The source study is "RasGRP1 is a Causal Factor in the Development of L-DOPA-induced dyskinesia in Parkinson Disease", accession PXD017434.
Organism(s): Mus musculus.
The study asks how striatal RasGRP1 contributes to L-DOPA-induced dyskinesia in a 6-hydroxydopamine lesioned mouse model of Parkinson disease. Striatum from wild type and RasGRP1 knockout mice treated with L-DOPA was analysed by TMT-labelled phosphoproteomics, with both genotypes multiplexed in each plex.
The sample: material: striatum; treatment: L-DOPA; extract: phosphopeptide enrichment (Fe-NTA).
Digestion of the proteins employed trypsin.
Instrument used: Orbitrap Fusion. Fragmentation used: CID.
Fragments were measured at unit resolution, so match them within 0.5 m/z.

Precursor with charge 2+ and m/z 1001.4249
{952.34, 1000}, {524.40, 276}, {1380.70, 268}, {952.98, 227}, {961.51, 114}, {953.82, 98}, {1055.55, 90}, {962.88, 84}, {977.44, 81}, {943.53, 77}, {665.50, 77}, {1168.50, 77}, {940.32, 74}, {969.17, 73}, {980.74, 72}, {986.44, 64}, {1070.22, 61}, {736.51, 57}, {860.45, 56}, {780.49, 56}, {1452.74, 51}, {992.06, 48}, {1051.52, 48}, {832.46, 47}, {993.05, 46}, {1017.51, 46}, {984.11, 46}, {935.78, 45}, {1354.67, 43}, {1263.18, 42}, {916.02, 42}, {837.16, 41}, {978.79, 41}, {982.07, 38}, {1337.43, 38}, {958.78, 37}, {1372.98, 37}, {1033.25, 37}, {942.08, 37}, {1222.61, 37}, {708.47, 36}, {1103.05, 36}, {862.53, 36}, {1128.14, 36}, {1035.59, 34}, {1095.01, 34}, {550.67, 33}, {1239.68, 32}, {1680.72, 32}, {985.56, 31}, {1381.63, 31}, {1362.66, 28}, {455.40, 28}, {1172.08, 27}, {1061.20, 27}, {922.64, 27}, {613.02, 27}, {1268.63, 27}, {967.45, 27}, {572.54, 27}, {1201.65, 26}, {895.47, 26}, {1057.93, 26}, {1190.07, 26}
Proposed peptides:
- [TMT6plex]-PQS[Phospho]PDLC[Carbamidomethyl]DDDVEFR - near certain, 99%
Elemental formula: C78[13C]4H126N20[15N]O33PS; Calculated mass: 2000.8390 Da; Mass error: -1.9 ppm; Intensity explained: 47%; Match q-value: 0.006; Protein match: Septin-4 (Septin4, P28661); Residues: 66-79; Species: Mus musculus
Peak labels:
{952.34, 1000} [prec-H3PO4++], {524.40, 276} [b3-H3PO4], {1380.70, 268} [y11], {952.98, 227} [?], {961.51, 114} [?], {953.82, 98} [?], {1055.55, 90} [y8], {962.88, 84} [?], {977.44, 81} [?], {943.53, 77} [?], {665.50, 77} [y5], {1168.50, 77} [?], {940.32, 74} [?], {969.17, 73} [?], {980.74, 72} [?], {986.44, 64} [?], {1070.22, 61} [?], {736.51, 57} [b5-H3PO4], {860.45, 56} [?], {780.49, 56} [y6], {1452.74, 51} [b10], {992.06, 48} [?], {1051.52, 48} [?], {832.46, 47} [?], {993.05, 46} [?], {1017.51, 46} [?], {984.11, 46} [?], {935.78, 45} [?], {1354.67, 43} [b10-H3PO4], {1263.18, 42} [?], {916.02, 42} [?], {837.16, 41} [?], {978.79, 41} [?], {982.07, 38} [?], {1337.43, 38} [?], {958.78, 37} [?], {1372.98, 37} [?], {1033.25, 37} [?], {942.08, 37} [?], {1222.61, 37} [b8], {708.47, 36} [?], {1103.05, 36} [?], {862.53, 36} [?], {1128.14, 36} [?], {1035.59, 34} [?], {1095.01, 34} [?], {550.67, 33} [?], {1239.68, 32} [b9-H3PO4], {1680.72, 32} [b12], {985.56, 31} [?], {1381.63, 31} [y11 isotope], {1362.66, 28} [y11-H2O], {455.40, 28} [b2], {1172.08, 27} [?], {1061.20, 27} [?], {922.64, 27} [?], {613.02, 27} [?], {1268.63, 27} [?], {967.45, 27} [?], {572.54, 27} [?], {1201.65, 26} [?], {895.47, 26} [y7], {1057.93, 26} [?], {1190.07, 26} [?]